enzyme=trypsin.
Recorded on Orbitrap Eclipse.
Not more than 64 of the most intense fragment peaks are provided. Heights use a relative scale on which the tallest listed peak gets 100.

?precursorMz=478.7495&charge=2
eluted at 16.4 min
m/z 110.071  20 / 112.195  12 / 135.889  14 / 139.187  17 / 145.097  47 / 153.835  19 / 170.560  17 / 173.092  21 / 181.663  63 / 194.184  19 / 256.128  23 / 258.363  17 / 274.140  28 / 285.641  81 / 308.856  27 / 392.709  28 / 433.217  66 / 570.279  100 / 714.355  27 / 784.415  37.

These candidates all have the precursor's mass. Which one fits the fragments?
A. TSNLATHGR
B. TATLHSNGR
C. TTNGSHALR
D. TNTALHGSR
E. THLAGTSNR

B, sequence TATLHSNGR.

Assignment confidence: very strong
Fragment ions: {"433.22": "y4", "570.28": "y5 +H", "285.64": "y5^2+", "784.42": "y7 +TL", "392.71": "y7^2+", "173.09": "b2 +TA", "274.14": "b3 +T", "256.13": "b3-H2O", "145.10": "a2", "110.07": "imm. H"}